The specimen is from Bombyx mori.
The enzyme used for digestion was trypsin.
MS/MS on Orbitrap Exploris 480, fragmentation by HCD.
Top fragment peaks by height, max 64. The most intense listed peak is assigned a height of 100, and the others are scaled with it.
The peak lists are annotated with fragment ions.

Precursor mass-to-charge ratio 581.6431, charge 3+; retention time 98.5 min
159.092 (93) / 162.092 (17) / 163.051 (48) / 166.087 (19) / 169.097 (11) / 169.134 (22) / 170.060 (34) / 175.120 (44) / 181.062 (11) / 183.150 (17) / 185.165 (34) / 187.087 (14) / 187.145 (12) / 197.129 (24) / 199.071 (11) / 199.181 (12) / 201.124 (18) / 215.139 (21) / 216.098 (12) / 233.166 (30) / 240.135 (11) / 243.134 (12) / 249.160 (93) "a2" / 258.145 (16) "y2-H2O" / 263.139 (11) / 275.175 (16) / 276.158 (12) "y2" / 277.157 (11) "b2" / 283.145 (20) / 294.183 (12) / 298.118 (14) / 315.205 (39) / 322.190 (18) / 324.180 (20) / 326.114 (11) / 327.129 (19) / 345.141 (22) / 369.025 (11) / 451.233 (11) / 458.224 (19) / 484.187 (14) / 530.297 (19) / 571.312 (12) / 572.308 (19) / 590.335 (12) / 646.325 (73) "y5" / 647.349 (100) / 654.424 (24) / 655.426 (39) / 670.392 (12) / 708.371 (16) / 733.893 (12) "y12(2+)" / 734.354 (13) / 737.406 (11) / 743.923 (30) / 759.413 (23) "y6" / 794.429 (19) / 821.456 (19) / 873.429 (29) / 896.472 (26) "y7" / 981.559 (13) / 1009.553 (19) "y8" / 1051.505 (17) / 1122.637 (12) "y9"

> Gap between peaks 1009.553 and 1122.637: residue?
Gap: 113.084 | Match: leucine or isoleucine (L/I) | Residue mass: 113.084

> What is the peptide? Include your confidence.
YLDTQLLHLPC[+57.0215]IEK - very high, 99%

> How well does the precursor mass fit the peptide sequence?
theoretical_mz=581.6430; error=+0.1 ppm.